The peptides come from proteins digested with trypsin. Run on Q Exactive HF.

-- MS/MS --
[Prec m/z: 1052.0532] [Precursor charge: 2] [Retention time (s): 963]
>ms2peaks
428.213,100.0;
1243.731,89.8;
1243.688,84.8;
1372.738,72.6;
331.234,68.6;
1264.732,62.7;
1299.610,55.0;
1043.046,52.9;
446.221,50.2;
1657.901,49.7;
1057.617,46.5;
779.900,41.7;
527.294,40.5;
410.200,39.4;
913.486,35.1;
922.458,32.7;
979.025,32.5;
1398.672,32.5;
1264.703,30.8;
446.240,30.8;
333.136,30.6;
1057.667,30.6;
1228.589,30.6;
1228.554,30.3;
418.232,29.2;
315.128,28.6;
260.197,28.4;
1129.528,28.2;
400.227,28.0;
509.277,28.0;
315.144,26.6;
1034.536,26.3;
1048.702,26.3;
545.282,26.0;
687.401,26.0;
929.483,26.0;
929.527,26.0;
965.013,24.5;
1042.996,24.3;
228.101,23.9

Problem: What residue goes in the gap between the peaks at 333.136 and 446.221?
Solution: The peaks are 113.085 apart, matching leucine or isoleucine (L/I) with residue mass 113.084.

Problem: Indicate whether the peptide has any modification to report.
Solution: No, none to report.

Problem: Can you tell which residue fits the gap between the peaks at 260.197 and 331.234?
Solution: The spacing of 71.037 matches alanine (A), whose residue mass is 71.037.

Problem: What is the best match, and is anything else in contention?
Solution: SSASLVGEEGETLREQVAIK
Reliability: 99%
Other contenders: -

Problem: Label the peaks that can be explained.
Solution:
ion	m/z
b3-H2O	228.101
y2	260.197
b4-H2O	315.128
y3	331.234
b4	333.136
b5-H2O	428.213
b5	446.221
LREQ internal	527.294
b6	545.282
y6	687.401
y14^2	779.900
b18^2	922.458
y17^2	929.483
y18^2	965.013
prec-H2O^2	1043.046
y9	1057.617
y11	1243.688
y12	1372.738
b14-H2O	1398.672
y15	1657.901